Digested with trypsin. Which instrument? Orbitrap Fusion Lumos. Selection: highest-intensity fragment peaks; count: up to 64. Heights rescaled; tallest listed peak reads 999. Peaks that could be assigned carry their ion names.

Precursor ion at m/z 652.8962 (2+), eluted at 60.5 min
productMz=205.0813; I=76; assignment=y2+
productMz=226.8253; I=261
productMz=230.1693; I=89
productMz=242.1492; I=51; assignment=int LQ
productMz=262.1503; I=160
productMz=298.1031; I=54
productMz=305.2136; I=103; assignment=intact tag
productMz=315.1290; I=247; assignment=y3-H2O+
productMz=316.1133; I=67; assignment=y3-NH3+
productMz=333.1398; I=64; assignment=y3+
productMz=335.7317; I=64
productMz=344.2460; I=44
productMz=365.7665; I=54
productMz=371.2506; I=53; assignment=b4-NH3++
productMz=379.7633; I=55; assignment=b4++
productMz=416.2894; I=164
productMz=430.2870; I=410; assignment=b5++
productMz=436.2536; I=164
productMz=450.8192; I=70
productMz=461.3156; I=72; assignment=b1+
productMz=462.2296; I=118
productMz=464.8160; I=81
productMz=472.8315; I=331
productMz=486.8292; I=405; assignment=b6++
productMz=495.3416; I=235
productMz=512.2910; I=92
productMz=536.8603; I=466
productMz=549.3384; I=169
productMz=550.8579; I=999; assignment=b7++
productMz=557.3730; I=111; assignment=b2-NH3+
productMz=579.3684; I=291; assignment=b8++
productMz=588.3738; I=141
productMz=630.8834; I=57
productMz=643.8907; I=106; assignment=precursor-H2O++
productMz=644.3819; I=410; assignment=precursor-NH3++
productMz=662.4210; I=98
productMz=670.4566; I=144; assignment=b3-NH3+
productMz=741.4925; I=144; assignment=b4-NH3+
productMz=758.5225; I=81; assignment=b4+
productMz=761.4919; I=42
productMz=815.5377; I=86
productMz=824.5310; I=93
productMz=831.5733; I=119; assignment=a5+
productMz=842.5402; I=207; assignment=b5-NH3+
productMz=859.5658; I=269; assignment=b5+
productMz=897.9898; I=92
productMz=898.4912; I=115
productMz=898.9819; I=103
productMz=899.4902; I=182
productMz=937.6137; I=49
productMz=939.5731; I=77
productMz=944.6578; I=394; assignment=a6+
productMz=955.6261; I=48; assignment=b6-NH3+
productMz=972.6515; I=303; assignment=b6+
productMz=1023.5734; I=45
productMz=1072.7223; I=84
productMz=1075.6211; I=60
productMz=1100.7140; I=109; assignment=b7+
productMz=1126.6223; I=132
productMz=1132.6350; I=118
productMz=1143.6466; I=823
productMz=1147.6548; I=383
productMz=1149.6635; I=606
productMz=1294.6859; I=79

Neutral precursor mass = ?
In daltons, 1303.778, from (m/z − 1.00728) × 2.

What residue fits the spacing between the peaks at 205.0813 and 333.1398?
They sit 128.0585 apart, and that matches glutamine (Q) (residue mass 128.0586).

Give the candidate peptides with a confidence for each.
{"(+304.21)-RIIATLQGE": "confident"}

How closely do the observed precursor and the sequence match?
The error is -0.5 ppm, given a calculated m/z of 652.8965.

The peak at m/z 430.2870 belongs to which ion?
m/z 430.2870 is due to b5++, that is, the first 5 residues (RIIAT), charge 2+.